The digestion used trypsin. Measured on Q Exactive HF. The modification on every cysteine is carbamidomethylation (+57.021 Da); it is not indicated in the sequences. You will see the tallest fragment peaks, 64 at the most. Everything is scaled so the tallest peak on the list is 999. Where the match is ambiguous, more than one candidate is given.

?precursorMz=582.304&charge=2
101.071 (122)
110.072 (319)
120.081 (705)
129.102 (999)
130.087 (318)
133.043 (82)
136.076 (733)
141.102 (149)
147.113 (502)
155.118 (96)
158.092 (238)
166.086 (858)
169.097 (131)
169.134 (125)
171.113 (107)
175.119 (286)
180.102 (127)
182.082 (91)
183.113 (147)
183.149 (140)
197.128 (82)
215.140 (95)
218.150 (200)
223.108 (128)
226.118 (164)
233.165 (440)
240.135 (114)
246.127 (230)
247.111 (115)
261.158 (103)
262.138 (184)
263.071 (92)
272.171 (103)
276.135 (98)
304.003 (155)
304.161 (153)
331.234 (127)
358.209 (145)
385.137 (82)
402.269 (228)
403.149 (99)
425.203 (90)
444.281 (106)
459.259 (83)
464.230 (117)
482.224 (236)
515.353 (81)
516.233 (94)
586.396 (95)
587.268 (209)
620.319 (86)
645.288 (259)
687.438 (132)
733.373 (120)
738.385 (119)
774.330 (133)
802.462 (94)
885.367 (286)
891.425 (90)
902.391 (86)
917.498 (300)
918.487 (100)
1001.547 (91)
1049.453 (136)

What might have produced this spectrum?
VM(+15.99)DDTAIALAK (prob. 99%)

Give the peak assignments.
y1 147.11 | y2 218.15 | y3 331.23 | y4 402.27 | y5 515.35 | y6 586.40 | y7 687.44 | y8 802.46 | y9 917.50 | y9++ 459.26 | b2 247.11 | y1-H2O 129.10 | y1-NH3 130.09 | b2-CH4SO 183.11
Another precursor seems to contribute: IFQEYGYDK, charge 2, m/z 581.78; its peaks: b2 261.16 | y2 262.14 | y3 425.20 | y4 482.22 | y5 645.29 | y6 774.33 | y7 902.39 | y8 1049.45